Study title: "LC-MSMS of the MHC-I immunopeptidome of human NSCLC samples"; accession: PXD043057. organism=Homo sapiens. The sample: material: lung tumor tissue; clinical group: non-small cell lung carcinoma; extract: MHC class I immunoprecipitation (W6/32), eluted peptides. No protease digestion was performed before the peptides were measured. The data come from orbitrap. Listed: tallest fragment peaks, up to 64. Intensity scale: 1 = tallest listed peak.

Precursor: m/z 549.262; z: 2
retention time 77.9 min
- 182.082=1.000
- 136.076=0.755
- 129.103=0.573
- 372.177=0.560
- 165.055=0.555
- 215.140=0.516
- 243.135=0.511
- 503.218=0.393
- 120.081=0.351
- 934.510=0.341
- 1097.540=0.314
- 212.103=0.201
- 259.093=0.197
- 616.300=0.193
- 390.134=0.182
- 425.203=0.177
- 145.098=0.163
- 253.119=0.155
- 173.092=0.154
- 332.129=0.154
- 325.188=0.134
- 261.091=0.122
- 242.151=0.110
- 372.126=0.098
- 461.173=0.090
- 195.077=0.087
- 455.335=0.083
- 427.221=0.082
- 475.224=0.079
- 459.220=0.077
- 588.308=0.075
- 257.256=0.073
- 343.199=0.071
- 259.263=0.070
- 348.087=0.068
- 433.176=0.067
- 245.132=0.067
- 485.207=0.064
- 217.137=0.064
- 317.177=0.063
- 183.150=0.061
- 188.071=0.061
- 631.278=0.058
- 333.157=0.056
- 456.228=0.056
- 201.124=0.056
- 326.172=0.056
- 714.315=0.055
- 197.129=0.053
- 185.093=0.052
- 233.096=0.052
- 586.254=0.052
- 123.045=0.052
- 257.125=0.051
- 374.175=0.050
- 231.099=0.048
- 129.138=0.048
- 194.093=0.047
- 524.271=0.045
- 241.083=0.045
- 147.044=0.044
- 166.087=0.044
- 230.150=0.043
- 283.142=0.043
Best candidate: IEEMLQTAY
Confidence in the match: high
Mods: none | Explained intensity: 57% | Bond coverage: 6 of 8 | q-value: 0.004 | Protein match: General transcription factor IIH subunit 1 (GTF2H1, P32780) | Position in protein: 525-533 | Taxon: Homo sapiens
Peak labels:
182.082  y1
253.119  y2
243.135  b2
372.177  b3
503.218  b4
616.300  b5
485.207  b4-H2O
215.140  a2
475.224  a4
588.308  a5
145.098  internal TA-CO
173.092  internal TA
217.137  internal ML-CO
231.099  internal EE-CO
233.096  internal EM-CO
241.083  internal EE-H2O
242.151  internal LQ
245.132  internal ML
259.093  internal EE
261.091  internal EM
325.188  internal LQT-H2O
343.199  internal LQT
372.126  internal EEM-H2O
374.175  internal EML
390.134  internal EEM
136.076  immonium Y